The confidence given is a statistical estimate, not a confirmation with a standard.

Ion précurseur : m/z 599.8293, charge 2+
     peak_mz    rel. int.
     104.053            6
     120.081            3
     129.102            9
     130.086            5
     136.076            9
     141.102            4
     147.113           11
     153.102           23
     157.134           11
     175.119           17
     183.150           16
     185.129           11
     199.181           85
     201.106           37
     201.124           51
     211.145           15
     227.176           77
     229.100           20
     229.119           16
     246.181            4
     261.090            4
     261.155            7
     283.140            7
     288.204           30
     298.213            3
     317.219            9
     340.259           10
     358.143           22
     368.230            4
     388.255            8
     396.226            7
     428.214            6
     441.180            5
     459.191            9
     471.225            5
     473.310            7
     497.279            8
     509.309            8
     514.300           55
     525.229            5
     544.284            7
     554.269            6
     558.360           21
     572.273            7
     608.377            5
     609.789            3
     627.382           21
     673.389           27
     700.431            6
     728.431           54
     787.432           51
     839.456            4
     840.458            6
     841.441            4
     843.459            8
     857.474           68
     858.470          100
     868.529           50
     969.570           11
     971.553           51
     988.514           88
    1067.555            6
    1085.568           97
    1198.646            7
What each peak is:
- 104.053: immonium M
- 175.119: y_1
- 183.150: a_2
- 211.145: b_2
- 288.204: y_2
- 358.143: int PME
- 459.191: int PMET
- 471.225: b_4
- 514.300: y_4
- 544.284: a_5
- 554.269: b_5-H2O
- 572.273: b_5
- 627.382: y_5
- 728.431: y_6
- 839.456: y_7-H2O
- 857.474: y_7
- 988.514: y_8
- 1067.555: y_9-H2O
- 1085.568: y_9
- 1198.646: precursor
Rank 1: IPMETLPEIR
Confidence: 0.99
Could also be: -
Modified residues: none; Chemical formula: C53H91N13O16S; Calculated mass: 1197.6427 Da; Error: +1.1 ppm; Matched intensity: 40%; Cleavages seen: 8 of 9; Organism: Trypanosoma brucei; Order not fixed by the main ion series: P7-E8

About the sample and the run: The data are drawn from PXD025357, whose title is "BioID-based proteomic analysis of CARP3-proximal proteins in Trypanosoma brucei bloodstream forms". Sample species: Trypanosoma brucei. The study asks which proteins lie close to the flagellar tip protein CARP3, which is needed for social motility and tsetse fly salivary gland colonization in Trypanosoma brucei. Proteolysis: trypsin. Spectra from Q Exactive. Fragment peaks have been charge-reduced to 1+ wherever their charge could be determined.